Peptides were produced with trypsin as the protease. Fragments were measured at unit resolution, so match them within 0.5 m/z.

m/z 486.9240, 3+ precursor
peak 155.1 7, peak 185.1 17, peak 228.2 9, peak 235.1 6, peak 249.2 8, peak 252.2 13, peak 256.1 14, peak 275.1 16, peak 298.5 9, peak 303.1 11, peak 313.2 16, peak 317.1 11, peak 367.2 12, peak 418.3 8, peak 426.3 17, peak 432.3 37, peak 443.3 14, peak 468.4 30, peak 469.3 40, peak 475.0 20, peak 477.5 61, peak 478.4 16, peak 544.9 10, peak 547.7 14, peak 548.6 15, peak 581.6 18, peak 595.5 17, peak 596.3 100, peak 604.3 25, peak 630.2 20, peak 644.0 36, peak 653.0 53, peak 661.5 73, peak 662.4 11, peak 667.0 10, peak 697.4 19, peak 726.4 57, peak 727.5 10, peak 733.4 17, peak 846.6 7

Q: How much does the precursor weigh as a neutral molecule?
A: With 1.00728 as the proton mass, (m/z − 1.00728) × 3 = 1457.750 Da.

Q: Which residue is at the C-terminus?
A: Lysine [K].

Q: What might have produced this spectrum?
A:
* HNITFIHPQSEK(+8.01) (confidence 99%)

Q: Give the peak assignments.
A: {"155.1": "y1", "235.1": "b2-NH3", "252.2": "b2", "367.2": "y6^2+", "432.3": "b7^2+", "544.9": "b9^2+", "547.7": "y9^2+", "595.5": "y10-H2O^2+ or b5-H2O", "596.3": "y5", "604.3": "y10^2+", "644.0": "b11-H2O^2+", "653.0": "b11^2+", "661.5": "y11^2+", "726.4": "b6", "727.5": "b6 isotope", "733.4": "y6", "846.6": "y7"}

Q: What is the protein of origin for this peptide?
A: isochorismate synthase (NWMN_0912, A0A0H3KFK7), residues 91 to 102.